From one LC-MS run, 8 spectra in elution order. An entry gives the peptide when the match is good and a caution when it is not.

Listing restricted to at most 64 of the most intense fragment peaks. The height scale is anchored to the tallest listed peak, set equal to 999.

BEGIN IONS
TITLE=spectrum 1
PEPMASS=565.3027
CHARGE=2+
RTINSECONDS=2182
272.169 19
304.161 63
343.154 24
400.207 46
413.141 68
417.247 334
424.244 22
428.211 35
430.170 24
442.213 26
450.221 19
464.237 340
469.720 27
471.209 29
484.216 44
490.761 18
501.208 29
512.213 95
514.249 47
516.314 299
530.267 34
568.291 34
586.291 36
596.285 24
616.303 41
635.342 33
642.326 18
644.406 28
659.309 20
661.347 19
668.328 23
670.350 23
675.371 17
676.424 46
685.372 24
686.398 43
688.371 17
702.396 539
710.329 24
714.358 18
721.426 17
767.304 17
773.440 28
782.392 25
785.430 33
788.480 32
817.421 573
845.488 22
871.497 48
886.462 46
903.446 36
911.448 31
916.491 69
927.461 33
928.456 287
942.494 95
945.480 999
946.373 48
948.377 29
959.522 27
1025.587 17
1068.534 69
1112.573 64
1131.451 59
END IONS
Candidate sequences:
1. AIQDWVIER (0.99)
Identified fragments: y2 = 304.161, y6-18^2+ = 400.207, y3 = 417.247, b4 = 428.211, int(QDW) = 430.170, y7-18^2+ = 464.237, y4 = 516.314, b5-18 = 596.285, y5-17 = 685.372, y5 = 702.396, y6 = 817.421, y7-18 = 927.461, y7-17 = 928.456, y7 = 945.480

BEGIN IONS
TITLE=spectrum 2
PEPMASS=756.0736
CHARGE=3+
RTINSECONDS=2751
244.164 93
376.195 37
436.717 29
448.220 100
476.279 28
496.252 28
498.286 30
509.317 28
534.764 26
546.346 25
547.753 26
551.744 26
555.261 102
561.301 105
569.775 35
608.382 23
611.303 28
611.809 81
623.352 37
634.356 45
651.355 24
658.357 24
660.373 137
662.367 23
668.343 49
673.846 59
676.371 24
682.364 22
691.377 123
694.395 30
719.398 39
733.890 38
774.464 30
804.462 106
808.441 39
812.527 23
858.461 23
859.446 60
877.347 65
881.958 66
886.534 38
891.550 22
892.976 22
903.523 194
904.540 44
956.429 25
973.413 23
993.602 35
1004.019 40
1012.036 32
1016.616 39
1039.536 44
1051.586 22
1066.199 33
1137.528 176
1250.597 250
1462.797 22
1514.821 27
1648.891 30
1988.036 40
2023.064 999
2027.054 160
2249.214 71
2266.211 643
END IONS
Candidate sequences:
1. FLDKFGEEGNLIVIGFKDPK (0.90)
Identified fragments: y2 = 244.164, int(DKFG) = 448.220, a5 = 623.352, y5 = 634.356, b5 = 651.355, b12-17^2+ = 673.846, y6 = 691.377, y7 = 804.462, y15^2+ = 808.441, y16^2+ = 881.958, y8 = 903.523, b18^2+ = 1012.036, y9 = 1016.616, b10 = 1137.528, b11 = 1250.597, y18-18 = 1988.036, b18 = 2023.064, precursor = 2266.211

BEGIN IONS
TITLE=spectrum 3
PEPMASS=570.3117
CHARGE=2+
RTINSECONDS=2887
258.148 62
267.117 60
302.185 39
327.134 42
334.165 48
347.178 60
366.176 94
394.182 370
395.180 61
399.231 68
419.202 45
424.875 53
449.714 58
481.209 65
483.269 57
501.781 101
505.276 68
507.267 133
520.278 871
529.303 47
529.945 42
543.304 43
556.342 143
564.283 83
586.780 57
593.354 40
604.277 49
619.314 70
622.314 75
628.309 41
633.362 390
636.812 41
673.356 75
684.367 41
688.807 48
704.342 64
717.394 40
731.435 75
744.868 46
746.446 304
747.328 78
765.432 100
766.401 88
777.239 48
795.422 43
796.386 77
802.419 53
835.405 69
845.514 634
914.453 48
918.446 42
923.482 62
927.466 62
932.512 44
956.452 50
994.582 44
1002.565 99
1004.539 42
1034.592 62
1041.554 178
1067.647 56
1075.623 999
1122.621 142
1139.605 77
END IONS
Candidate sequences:
1. M(+15.99)FVILPFEK (0.99)
Identified fragments: y2-18 = 258.148, a2 = 267.117, b3 = 394.182, b4 = 507.267, y4 = 520.278, y5 = 633.362, y6 = 746.446, y7 = 845.514

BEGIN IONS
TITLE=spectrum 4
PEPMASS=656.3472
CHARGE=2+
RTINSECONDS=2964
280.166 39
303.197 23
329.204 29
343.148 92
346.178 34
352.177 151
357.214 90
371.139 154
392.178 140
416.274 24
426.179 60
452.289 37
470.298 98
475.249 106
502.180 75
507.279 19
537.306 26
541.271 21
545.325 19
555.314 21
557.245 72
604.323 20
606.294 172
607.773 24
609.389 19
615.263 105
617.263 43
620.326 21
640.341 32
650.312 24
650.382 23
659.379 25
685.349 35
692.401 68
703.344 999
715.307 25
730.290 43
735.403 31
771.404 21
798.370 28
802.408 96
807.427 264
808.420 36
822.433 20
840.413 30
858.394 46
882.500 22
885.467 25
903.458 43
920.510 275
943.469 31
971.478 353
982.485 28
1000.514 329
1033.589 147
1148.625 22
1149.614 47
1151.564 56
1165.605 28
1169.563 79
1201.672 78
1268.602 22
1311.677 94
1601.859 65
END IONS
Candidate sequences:
1. YDIIDFELGVK (0.99)
Identified fragments: y3 = 303.197, b3 = 392.178, y5 = 545.325, y6 = 692.401, y7 = 807.427, y8 = 920.510, y9 = 1033.589, y10 = 1148.625, precursor = 1311.677

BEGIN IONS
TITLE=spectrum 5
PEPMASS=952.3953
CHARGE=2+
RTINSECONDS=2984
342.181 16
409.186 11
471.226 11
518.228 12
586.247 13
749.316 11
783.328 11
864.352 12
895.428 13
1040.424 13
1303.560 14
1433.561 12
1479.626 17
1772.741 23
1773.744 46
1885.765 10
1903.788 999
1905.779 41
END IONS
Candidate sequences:
1. MPLEDYDWAMNEMMK (0.90)
Identified fragments: b3 = 342.181, y3 = 409.186, b4 = 471.226, b5 = 586.247, b6 = 749.316, y6 = 783.328, b7 = 864.352, y8 = 1040.424, y11 = 1433.561, y14 = 1772.741, y14 isotope = 1773.744

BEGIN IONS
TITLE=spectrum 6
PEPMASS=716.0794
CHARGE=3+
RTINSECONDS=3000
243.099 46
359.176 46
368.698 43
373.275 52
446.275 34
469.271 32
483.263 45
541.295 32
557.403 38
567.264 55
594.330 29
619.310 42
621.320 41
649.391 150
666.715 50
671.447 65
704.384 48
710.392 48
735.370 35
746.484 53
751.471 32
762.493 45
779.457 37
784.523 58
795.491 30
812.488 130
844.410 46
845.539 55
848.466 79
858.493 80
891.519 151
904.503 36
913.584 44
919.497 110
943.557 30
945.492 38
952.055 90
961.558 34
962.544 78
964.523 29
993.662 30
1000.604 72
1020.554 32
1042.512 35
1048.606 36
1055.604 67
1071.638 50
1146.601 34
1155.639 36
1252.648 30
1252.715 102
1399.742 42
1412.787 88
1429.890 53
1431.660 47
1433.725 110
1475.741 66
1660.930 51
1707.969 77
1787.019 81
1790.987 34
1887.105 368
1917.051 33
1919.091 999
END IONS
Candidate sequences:
1. NIPISHVSNIASEINLAIIK (0.90)
Identified fragments: y3 = 373.275, y5 = 557.403, y6 = 671.447, precursor-17^3+ = 710.392, y7 = 784.523, b8 = 848.466, y8 = 913.584, b9-17 = 945.492, y9 = 1000.604, y10 = 1071.638, y18 = 1919.091

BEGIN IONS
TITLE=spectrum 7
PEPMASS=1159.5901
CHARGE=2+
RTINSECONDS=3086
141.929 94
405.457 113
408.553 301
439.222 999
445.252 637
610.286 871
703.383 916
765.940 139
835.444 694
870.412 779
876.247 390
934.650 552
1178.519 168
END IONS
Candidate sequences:
1. LPFSYLNLTDTAIATSGNYEK (0.60)
2. other (0.40)
Identified fragments: y3 = 439.222, b4 = 445.252, y5 = 610.286, b6-18 = 703.383, b7 = 835.444

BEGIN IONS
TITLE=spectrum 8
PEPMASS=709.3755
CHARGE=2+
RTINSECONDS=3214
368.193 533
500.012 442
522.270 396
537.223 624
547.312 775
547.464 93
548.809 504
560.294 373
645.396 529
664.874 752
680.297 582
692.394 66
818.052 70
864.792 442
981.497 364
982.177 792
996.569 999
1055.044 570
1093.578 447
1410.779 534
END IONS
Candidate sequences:
1. (-17.03)-QNVPGFFGVGTALK (0.60)
2. other (0.40)
Identified fragments: int(NVPG) = 368.193, y11^2+ = 547.312, y7 = 645.396, y10 = 996.569

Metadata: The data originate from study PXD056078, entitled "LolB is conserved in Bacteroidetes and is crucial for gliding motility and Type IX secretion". The sample was obtained from Flavobacterium johnsoniae. Digestion protease: trypsin. Run on timsTOF Pro.